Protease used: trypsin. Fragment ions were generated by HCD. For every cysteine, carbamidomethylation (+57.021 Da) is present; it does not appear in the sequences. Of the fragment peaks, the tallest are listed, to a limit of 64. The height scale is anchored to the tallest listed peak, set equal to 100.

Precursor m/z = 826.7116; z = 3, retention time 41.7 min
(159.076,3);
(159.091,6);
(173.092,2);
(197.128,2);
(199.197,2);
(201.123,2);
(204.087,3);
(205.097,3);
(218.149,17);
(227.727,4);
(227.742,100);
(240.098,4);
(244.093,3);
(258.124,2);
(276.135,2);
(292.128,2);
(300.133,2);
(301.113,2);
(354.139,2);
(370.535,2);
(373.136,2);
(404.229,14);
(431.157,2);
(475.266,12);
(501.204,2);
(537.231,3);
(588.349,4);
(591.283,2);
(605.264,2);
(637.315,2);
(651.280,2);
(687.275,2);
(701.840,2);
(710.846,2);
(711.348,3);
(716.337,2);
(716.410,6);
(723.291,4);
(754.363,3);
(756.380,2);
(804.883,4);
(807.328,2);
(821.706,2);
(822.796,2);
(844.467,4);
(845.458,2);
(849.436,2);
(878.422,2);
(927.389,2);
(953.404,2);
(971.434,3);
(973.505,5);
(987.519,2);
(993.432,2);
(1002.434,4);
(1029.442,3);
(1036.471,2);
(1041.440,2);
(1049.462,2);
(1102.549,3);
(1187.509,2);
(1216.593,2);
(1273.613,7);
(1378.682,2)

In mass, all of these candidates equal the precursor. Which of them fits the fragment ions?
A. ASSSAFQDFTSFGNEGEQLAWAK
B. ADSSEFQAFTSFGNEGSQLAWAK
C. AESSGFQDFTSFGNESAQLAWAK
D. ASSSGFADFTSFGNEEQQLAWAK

D = ASSSGFADFTSFGNEEQQLAWAK. Matched b and y ions by option: 7 for A, 5 for B, 5 for C and 18 for D.

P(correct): 99%
Interpreted peaks: 159.076 (b2); 159.091 (imm. W); 201.123 (y2-NH3); 218.149 (y2); 276.135 (internal-GFA); 292.128 (internal-SGF); 301.113 (internal-GNE); 373.136 (internal-NEE); 404.229 (y3); 475.266 (y4); 537.231 (b6); 588.349 (y5); 637.315 (y11++); 701.840 (y12-H2O++); 710.846 (y12++); 711.348 (y12++ M+1); 716.410 (y6); 723.291 (b8); 754.363 (y13++); 804.883 (y14++); 844.467 (y7); 878.422 (y15++); 953.404 (b10-H2O); 973.505 (y8); 1036.471 (y18-NH3++); 1102.549 (y9); 1187.509 (b12-H2O); 1216.593 (y10); 1273.613 (y11)